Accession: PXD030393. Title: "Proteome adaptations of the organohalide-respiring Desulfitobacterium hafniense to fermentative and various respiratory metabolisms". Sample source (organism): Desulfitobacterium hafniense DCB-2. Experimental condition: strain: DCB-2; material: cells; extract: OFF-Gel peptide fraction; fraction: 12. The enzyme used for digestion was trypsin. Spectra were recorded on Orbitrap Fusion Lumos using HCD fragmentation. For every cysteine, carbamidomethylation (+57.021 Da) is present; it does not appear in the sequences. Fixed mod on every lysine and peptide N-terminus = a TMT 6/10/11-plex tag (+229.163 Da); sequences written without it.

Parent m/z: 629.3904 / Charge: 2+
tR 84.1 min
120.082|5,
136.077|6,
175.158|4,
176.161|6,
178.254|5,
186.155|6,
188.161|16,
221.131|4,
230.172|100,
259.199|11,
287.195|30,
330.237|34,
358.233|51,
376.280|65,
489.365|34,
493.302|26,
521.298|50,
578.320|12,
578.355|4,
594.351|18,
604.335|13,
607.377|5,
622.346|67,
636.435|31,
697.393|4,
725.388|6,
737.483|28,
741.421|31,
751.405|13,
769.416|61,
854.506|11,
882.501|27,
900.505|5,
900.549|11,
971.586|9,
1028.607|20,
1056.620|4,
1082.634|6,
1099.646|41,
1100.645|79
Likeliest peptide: GAYTFIK, high
Mods: only the fixed ones
Chemical formula: C55[13C]8H98N10[15N]2O14
Monoisotopic mass: 1256.7535 Da
Backbone bonds with an ion: 6 of 6
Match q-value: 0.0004
Source protein: Nickel-dependent hydrogenase large subunit (Dhaf_3270, B8G2D8)
Organism: Desulfitobacterium hafniense
Observed mass: 1256.766 Da
Stretches of unproven order: none
Fragment assignments:
- y1, 376.280
- y2, 489.365
- y3, 636.435
- y4, 737.483
- y5, 900.549
- y6, 971.586
- b1, 287.195
- b2, 358.233
- b3, 521.298
- b4, 622.346
- b5, 769.416
- b6, 882.501
- b4-18, 604.335
- b5-18, 751.405
- a1, 259.199
- a2, 330.237
- a3, 493.302
- a4, 594.351
- a5, 741.421
- a6, 854.506
- imm. F, 120.082
- imm. Y, 136.077
- tag ion, 230.172